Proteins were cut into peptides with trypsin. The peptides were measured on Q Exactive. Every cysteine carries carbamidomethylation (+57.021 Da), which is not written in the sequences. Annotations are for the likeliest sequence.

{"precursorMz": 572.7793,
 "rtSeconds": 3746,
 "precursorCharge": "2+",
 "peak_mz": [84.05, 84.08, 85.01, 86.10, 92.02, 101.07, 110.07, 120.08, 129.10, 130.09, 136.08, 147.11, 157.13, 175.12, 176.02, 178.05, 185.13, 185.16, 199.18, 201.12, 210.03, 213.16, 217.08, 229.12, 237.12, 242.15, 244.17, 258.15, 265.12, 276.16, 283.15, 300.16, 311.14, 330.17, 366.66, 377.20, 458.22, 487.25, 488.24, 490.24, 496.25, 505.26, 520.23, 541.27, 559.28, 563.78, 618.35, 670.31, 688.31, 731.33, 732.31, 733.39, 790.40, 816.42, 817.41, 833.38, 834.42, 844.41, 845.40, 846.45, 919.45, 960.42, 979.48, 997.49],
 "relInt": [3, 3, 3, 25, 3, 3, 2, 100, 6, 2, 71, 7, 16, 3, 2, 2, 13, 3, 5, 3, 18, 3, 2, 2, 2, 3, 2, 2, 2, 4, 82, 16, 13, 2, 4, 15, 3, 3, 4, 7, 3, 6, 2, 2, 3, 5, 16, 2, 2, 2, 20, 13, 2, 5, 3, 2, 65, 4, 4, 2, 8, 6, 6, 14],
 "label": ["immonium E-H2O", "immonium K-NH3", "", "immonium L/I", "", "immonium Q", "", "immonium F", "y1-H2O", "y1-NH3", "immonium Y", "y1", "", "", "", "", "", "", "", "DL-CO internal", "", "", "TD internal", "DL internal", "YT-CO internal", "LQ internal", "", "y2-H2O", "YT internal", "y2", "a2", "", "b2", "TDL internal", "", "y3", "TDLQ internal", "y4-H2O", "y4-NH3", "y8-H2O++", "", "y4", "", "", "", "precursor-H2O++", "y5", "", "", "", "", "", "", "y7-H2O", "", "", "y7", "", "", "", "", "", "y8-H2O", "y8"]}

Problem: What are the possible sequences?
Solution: FYTDLQTEK, 99%

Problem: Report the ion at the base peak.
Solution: m/z 120.08 = immonium F; the immonium ion of phenylalanine.

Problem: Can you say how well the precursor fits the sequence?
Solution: Theory gives m/z 572.7797; the error is then -0.7 ppm.